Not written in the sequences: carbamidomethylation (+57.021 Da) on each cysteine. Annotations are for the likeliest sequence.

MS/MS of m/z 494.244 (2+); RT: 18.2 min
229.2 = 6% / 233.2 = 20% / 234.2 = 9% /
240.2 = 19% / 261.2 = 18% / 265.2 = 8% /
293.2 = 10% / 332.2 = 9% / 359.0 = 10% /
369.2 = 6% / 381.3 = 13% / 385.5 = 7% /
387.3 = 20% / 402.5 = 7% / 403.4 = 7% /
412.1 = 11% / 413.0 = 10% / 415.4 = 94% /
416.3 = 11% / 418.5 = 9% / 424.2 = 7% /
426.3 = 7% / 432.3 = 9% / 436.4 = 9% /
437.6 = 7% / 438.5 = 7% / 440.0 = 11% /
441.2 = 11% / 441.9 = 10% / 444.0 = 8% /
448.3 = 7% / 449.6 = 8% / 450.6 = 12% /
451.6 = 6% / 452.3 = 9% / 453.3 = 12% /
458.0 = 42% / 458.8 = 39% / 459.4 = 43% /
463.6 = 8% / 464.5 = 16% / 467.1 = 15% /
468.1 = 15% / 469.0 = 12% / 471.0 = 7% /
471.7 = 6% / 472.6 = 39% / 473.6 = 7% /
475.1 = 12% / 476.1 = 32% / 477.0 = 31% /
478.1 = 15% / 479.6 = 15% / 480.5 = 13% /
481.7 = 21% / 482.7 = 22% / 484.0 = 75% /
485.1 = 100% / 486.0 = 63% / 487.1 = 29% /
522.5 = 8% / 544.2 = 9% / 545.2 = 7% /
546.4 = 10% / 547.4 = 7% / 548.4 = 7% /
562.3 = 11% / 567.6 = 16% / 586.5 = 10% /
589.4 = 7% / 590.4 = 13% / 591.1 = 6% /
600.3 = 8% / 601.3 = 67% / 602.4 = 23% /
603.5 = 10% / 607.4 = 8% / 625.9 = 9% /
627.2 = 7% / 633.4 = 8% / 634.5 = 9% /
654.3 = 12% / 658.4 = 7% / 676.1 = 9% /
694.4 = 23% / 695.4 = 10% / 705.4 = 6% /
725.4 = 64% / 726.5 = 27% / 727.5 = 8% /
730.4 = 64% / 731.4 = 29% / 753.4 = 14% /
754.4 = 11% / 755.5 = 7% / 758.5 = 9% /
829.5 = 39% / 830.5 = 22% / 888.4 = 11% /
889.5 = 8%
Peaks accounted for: b3-H2O at 240.2, b4-H2O at 369.2, y3 at 381.3, b4 at 387.3, y7^2 at 415.4, b5-H2O at 426.3, y8^2 at 458.8, precursor-H2O^2 at 485.1, y4 at 544.2, b6-H2O at 589.4, y5 at 601.3, y5+i at 602.4, b6 at 607.4, y6 at 730.4, y6+i at 731.4, y7 at 829.5, y7+i at 830.5
Peptide matches:
* ASVEGYFSK, probability 0.99
Modified residues: none
Chemical formula: C45H66N10O15
Theoretical neutral mass: 986.4709 Da
Explained intensity: 32%
Backbone bonds with an ion: 6 of 8
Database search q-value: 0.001
Precursor neutral mass: 986.473 Da

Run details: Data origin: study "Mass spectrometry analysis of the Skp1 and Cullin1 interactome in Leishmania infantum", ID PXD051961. In terms of species, the sample is from Leishmania infantum. Experimental condition: material: promastigote cells; genotype: 3xmyc-mCherry::CUL1 tagged; treatment: anti-myc pull-down, bait CUL1; extract: anti-myc immunoprecipitate, on-bead tryptic digest. Cleavage enzyme: trypsin. Spectra from LTQ Orbitrap Velos, fragmentation method CID. Low-resolution MS/MS; allow 0.5 m/z on fragment masses.